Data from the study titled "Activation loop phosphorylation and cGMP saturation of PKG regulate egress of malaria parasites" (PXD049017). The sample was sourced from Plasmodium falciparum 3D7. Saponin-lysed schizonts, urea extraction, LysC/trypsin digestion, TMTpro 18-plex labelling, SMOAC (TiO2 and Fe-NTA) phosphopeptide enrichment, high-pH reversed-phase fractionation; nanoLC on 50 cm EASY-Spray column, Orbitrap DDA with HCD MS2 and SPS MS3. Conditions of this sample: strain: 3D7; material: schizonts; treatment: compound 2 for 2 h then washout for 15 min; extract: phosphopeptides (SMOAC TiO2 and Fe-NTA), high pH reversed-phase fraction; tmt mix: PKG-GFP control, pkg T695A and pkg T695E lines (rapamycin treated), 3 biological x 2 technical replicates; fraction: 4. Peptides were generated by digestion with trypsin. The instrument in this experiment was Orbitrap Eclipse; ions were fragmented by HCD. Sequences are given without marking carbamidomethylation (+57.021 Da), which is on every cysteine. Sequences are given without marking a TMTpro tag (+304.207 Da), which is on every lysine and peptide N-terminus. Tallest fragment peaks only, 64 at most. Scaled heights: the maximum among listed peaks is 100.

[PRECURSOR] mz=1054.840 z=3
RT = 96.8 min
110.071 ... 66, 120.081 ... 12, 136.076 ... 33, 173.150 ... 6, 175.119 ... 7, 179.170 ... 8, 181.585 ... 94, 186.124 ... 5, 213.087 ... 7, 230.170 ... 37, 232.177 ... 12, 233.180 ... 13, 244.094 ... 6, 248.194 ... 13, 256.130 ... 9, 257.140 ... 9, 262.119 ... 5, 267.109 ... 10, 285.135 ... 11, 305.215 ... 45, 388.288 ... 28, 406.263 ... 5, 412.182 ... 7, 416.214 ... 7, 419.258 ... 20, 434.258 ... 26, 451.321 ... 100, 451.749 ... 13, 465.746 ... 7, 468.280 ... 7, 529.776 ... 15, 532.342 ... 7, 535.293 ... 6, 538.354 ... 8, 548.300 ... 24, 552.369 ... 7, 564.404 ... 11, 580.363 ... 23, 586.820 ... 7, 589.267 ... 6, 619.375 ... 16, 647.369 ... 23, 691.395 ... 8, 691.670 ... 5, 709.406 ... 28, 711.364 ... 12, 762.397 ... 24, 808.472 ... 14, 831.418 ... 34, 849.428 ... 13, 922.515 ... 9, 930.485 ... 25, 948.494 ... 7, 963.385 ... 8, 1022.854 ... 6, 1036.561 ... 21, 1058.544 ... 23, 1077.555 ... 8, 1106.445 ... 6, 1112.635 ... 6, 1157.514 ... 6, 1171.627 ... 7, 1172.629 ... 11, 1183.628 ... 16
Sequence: ENVDS[Phospho]VQIIDDTEHFNNVEEK, high; alternatively ENVDSVQIIDDT[Phospho]EHFNNVEEK, very low
The site of the modification is ambiguous.
Molecular formula: C120[13C]14H211N30[15N]4O51P | Calculated monoisotopic mass: 3161.5051 Da | From protein: WD repeat-containing protein, putative (PF3D7_1228800, Q8I5D0) | Protein positions: 2757-2777 | Organism: Plasmodium falciparum | Measured neutral mass: 3161.498 Da
Assignments (first sequence): 110.071 = imm(H); 120.081 = imm(F); 257.140 = HF-CO internal; 262.119 = FN internal; 267.109 = EH internal; 285.135 = HF internal; 305.215 = cleaved tag; 406.263 = a1; 434.258 = b1; 451.321 = y1; 548.300 = b2; 580.363 = y2; 619.375 = a3; 647.369 = b3; 691.395 = y3-H2O; 709.406 = y3; 762.397 = b4; 808.472 = y4; 831.418 = b5-H3PO4; 922.515 = y5; 930.485 = b6-H3PO4; 1036.561 = y6; 1058.544 = b7-H3PO4; 1171.627 = b8-H3PO4; 1183.628 = y7